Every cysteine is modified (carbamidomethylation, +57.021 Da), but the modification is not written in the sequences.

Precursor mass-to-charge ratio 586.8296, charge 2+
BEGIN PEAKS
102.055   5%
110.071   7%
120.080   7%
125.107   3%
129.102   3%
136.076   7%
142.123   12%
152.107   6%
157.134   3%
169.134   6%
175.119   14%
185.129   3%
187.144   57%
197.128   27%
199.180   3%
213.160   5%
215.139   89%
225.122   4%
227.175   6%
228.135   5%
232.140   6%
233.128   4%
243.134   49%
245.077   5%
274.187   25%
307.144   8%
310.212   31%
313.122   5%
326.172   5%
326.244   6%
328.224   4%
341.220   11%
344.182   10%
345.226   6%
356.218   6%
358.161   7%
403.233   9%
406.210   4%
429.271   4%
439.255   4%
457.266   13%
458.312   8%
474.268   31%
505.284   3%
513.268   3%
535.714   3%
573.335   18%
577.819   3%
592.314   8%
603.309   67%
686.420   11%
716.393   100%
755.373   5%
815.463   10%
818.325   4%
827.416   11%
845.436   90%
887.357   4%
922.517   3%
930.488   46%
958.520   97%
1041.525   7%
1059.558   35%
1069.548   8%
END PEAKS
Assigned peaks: 102.055: imm(E), 175.119: y(1), 187.144: a(2), 197.128: b(2)-H2O, 215.139: b(2), 225.122: int LE-H2O, 243.134: int LE, 274.187: y(2), 310.212: b(3)-H2O, 326.172: int TLE-H2O, 328.224: b(3), 344.182: int TLE, 356.218: int LEL, 403.233: y(3), 429.271: a(4), 439.255: b(4)-H2O, 457.266: b(4), 474.268: y(4), 577.819: precursor-H2O^2+, 603.309: y(5), 716.393: y(6), 845.436: y(7), 958.520: y(8), 1059.558: y(9)
Match: LTLELEAEVR [near certain]
PTMs: none
Calculated monoisotopic mass: 1171.6449 Da
Mass error: -0.2 ppm
Intensity explained: 73%
Bonds covered: 9 of 9
Precursor neutral mass: 1171.645 Da
Order not shown by the fragments: none

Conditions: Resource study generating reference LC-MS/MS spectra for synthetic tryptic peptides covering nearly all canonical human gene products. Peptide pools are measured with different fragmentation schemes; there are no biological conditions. The sample: run type: standard. Peptide fragmentation: HCD. Sample: chemically synthesised peptides.